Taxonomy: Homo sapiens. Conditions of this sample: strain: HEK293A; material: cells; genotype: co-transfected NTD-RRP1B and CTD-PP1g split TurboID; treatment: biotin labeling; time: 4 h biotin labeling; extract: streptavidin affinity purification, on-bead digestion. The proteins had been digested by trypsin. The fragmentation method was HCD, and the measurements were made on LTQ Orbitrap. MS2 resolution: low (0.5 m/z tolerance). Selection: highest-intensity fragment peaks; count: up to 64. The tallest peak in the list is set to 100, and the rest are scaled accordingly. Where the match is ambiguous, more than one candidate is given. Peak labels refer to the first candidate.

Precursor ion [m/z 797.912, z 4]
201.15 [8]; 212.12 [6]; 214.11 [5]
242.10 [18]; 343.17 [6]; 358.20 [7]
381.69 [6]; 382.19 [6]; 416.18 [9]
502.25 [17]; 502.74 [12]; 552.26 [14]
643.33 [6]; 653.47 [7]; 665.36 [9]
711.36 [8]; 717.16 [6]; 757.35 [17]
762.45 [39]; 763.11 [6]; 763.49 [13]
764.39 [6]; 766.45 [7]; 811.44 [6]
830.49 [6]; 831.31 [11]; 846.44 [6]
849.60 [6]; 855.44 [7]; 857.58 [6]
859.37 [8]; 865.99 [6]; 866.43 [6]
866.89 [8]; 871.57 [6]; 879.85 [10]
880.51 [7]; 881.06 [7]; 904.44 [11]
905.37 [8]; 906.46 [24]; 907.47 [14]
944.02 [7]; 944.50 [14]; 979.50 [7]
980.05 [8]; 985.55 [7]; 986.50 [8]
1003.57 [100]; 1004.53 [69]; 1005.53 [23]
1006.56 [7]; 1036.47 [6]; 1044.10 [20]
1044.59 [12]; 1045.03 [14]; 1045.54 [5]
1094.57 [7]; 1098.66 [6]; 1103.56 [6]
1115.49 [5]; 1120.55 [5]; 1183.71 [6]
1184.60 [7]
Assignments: 381.69 y6²⁺, 502.25 y9²⁺, 552.26 y4, 665.36 y5, 757.35 b7, 762.45 y6, 766.45 b13²⁺, 830.49 b14²⁺, 849.60 y7, 879.85 b15²⁺ or b24³⁺, 904.44 b8, 905.37 b8 iso1, 906.46 y8, 944.02 b16²⁺, 979.50 b17²⁺, 985.55 y9-H2O, 986.50 y9-NH3, 1003.57 y9, 1004.53 y9 iso1, 1044.10 b18²⁺, 1094.57 y19²⁺, 1115.49 b10
Top hit: KVNNADDFPNLFRQVQAEVPGSPIFVMR (almost certain)
Mods: none
Chemical formula: C143H222N40O41S
Intensity explained: 54%
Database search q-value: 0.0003
Order not fixed by the main ion series: K1-D7, L11-R13, V15-Q16, F25-R28